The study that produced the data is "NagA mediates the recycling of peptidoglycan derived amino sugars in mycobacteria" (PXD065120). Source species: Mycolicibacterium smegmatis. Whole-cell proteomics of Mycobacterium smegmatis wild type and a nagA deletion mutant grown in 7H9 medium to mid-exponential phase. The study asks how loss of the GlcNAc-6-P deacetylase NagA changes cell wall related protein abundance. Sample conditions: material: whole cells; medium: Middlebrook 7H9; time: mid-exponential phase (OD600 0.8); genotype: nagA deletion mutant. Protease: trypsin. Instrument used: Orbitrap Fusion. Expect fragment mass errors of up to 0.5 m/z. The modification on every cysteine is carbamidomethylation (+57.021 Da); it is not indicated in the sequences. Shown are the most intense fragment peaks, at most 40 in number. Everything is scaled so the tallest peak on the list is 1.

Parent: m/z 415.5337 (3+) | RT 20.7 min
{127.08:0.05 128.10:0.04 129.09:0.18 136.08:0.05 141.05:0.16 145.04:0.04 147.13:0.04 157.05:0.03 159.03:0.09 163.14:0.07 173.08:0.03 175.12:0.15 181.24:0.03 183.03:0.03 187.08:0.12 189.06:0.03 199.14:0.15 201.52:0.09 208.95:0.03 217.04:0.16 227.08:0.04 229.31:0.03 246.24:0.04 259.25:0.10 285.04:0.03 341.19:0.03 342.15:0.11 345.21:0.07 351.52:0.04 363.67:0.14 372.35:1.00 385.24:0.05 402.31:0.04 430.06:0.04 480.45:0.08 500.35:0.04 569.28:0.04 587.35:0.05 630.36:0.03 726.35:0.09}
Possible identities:
* ADVTDPEDARR - 99%
Calculated mass: 1243.5793 Da | Explained intensity: 56% | Bonds covered: 7 of 10 | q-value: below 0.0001 | Protein: 3-oxoacyl-[acyl-carrier-protein] reductase (MSMEG_0269, A0QP46) | Location: 63-73 | Taxon: Mycolicibacterium smegmatis | Order not shown by the fragments: T4-D5, P6-E7, A9-R10
Peak labels: 175.12 y1+ | 402.31 y3+ | 201.52 y3++ | 259.25 y4++ | 372.35 y6++ | 480.45 y8++ | 587.35 y10++ | 187.08 b2+ | 385.24 y3-NH3+ | 500.35 y4-NH3+ | 726.35 y6-NH3+ | 159.03 a2+ | 363.67 y6-NH3++ or y6-H2O++